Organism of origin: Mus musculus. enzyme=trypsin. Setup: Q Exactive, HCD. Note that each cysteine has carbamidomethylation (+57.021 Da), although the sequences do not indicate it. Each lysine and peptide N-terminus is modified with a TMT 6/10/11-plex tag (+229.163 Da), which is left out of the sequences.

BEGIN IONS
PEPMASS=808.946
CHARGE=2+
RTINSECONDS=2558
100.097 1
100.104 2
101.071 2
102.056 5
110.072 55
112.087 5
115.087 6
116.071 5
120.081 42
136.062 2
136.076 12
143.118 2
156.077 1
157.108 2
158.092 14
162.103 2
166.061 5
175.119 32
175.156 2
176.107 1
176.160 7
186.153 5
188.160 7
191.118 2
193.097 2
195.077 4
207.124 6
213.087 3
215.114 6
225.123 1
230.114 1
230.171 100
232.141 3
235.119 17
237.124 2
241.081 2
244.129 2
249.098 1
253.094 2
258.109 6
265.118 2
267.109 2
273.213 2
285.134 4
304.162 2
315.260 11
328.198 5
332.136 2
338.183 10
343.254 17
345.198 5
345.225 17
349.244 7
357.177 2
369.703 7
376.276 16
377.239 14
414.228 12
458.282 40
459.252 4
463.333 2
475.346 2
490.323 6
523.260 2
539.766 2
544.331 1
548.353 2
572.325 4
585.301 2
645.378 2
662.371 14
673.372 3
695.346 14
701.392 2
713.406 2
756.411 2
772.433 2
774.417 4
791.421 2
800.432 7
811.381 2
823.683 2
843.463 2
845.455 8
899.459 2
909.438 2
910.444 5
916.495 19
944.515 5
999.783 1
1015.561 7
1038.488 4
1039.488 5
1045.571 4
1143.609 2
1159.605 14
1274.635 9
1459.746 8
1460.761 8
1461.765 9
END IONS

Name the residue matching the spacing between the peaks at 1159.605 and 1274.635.
Spacing 115.030 -> aspartate (D), residue mass 115.027.

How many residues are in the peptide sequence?
Length: 13 residues.

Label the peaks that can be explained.
175.119 -> y1; 232.141 -> y2; 345.225 -> y3; 701.392 -> y6; 772.433 -> y7; 843.463 -> y8; 944.515 -> y9; 1045.571 -> y10; 1159.605 -> y11; 1274.635 -> y12; 343.254 -> b1; 458.282 -> b2; 572.325 -> b3; 673.372 -> b4; 774.417 -> b5; 845.455 -> b6; 916.495 -> b7; 1015.561 -> b8; 1143.609 -> b9; 157.108 -> y1-H2O; 158.092 -> y1-NH3; 215.114 -> y2-NH3; 328.198 -> y3-NH3; 585.301 -> y5-NH3; 756.411 -> b5-H2O; 899.459 -> b7-NH3; 315.260 -> a1; 544.331 -> a3; 645.378 -> a4; 800.432 -> prec-NH3++; 244.129 -> internal-TAA; 357.177 -> internal-VQE; 101.071 -> immonium Q; 102.056 -> immonium E; 112.087 -> immonium R-NH3; 230.171 -> tag ion

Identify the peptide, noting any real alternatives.
#1 LDNTTAAVQELGR	99%

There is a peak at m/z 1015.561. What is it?
The ion observed at m/z 1015.561 is b8. It represents the first 8 residues (LDNTTAAV), charge 1+.

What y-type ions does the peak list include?
y1, y2, y3, y6, y7, y8, y9, y10, y11 and y12.